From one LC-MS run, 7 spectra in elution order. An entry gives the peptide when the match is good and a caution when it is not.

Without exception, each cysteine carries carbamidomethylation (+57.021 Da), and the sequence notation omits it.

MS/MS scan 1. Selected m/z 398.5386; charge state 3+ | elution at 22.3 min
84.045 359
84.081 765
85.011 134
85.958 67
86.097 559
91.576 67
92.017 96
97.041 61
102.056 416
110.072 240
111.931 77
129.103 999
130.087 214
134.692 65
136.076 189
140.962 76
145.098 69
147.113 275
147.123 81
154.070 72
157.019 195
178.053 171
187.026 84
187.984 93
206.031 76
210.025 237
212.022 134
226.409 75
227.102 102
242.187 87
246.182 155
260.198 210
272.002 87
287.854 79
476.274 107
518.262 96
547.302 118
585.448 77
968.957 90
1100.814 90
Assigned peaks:
y_1+ +K: 147.113
y_2+ +L: 260.198
y_4+ +SE: 476.274
y_5+ +A: 547.302
b_4+: 518.262
y_1-H2O+: 129.103
y_1-NH3+: 130.087
y_2-H2O+: 242.187
imm E-H2O: 84.045
imm K-NH3: 84.081
imm L/I: 86.097
imm E: 102.056
imm Y: 136.076
Likeliest peptide: KYPEEASELK 90%
Mods: none
Molecular formula: C53H84N12O19
Error: -3.0 ppm
Bonds covered: 5 of 9

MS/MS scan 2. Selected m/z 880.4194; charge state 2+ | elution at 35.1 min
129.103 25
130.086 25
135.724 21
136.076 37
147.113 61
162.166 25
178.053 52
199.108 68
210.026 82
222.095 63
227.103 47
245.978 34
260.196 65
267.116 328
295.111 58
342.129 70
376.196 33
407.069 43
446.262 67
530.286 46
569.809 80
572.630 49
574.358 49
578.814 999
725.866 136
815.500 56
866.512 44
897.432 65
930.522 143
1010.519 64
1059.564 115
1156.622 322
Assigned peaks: no ion series assigned
Likeliest peptide: unidentified

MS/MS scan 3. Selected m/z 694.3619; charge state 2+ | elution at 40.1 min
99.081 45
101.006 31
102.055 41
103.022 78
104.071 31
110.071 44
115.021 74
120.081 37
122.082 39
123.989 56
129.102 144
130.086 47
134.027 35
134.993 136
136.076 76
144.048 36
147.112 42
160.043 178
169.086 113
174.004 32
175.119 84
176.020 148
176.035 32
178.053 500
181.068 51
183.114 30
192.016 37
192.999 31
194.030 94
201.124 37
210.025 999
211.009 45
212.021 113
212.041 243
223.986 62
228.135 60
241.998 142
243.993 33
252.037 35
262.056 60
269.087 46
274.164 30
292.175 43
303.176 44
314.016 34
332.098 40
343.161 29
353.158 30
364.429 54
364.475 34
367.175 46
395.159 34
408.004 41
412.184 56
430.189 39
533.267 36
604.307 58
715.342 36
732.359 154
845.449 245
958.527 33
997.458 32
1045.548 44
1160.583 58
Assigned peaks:
y_1+ +R: 175.119
y_8+: 958.527
y_9+ +S: 1045.548
y_10+ +D: 1160.583
b_2+ +VQ: 228.135
b_3+ +D: 343.161
b_4+ +S: 430.189
b_4-H2O+: 412.184
Likeliest peptide: VQDSQNRSRAAR 50%

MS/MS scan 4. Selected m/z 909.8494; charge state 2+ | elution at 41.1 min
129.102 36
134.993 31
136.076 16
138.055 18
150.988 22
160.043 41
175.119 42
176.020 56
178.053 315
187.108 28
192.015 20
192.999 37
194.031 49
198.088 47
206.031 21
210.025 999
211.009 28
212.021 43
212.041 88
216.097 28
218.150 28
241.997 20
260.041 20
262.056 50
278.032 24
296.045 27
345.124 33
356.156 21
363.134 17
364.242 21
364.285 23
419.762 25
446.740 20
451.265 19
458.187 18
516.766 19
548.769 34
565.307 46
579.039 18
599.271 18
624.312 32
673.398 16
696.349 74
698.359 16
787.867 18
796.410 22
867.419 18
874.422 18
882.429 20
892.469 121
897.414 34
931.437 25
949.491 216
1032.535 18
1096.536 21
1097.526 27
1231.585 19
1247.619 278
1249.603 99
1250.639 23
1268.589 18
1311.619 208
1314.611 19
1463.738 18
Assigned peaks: no ion series assigned
Likeliest peptide: no reliable match

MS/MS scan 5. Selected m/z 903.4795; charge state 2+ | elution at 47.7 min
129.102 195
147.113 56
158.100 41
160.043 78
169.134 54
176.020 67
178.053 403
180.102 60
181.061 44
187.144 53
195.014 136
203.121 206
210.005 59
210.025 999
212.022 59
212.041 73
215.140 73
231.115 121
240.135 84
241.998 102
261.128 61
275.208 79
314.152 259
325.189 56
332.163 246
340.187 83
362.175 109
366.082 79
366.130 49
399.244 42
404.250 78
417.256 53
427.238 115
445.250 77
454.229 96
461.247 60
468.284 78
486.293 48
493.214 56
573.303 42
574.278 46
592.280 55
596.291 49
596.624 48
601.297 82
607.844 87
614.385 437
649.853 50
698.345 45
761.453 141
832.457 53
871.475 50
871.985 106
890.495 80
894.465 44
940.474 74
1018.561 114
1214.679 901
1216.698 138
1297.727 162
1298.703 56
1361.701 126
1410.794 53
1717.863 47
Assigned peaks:
y_1+ +K: 147.113
y_2+ +K: 275.208
y_3+ +E: 404.250
y_5+ +PI: 614.385
y_6+ +F: 761.453
y_7+ +E: 890.495
y_8+ +Q: 1018.561
y_10+ +PV: 1214.679
y_10++: 607.844
y_11+ +M(ox): 1361.701
b_2+ +MV: 231.115
b_3+ +T: 332.163
b_4+ +L: 445.250
b_5+ +M(ox): 592.280
y_1-H2O+: 129.102
y_12-CH4SO+: 1410.794
b_3-H2O+: 314.152
b_4-H2O+: 427.238
b_5-H2O+: 574.278
a_2+: 203.121
a_4+: 417.256
precursor-CH4SO++: 871.475
precursor-H2O++: 894.465
int. TL-CO: 187.144
int. TL: 215.140
int. LM(ox): 261.128
int. PVQ: 325.189
int. PIE: 340.187
int. TLM(ox): 362.175
int. PVQE: 454.229
int. PIEK: 468.284
int. PVQEF: 601.297
int. PVQEFP: 698.345
Likeliest peptide: MVTLM(ox)PVQEFPIEKK 99%
Mods: oxidation on M5
Molecular formula: C82H136N18O23S2
Error: -1.3 ppm
Bonds covered: 11 of 14

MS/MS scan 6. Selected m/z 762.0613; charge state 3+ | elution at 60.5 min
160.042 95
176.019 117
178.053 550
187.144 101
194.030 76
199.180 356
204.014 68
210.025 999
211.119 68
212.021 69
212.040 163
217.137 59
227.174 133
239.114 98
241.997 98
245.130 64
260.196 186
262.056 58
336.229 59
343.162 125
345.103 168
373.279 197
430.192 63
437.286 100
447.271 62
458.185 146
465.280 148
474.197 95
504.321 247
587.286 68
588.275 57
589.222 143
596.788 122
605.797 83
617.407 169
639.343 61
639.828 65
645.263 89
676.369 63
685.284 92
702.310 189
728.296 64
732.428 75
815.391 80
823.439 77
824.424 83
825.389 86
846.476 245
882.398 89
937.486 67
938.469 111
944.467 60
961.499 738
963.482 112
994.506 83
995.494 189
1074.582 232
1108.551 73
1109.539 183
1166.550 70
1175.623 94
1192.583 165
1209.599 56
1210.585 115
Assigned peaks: no ion series assigned
Likeliest peptide: no confident match

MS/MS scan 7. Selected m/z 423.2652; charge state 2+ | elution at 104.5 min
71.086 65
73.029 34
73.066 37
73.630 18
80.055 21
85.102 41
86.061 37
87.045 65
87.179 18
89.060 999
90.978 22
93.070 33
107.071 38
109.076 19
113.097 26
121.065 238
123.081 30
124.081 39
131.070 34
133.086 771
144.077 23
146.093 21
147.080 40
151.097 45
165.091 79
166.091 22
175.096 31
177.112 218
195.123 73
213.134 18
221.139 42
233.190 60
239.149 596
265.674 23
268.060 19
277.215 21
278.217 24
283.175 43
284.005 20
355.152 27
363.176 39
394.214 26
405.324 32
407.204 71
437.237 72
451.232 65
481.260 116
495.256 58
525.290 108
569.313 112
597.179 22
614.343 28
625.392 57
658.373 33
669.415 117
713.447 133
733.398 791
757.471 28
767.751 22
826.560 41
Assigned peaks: no ion series assigned
Likeliest peptide: none found

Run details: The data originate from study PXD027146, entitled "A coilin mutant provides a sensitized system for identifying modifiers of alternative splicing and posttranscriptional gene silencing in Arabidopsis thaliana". The sample was taken from Arabidopsis thaliana. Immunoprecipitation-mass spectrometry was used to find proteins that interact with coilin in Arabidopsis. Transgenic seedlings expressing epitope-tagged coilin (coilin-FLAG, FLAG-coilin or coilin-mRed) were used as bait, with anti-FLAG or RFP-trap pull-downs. Conditions of this sample: strain: Col-0; material: seedlings; time: 2 weeks old. Protein digestion was performed with trypsin. Instrument: Q Exactive, HCD.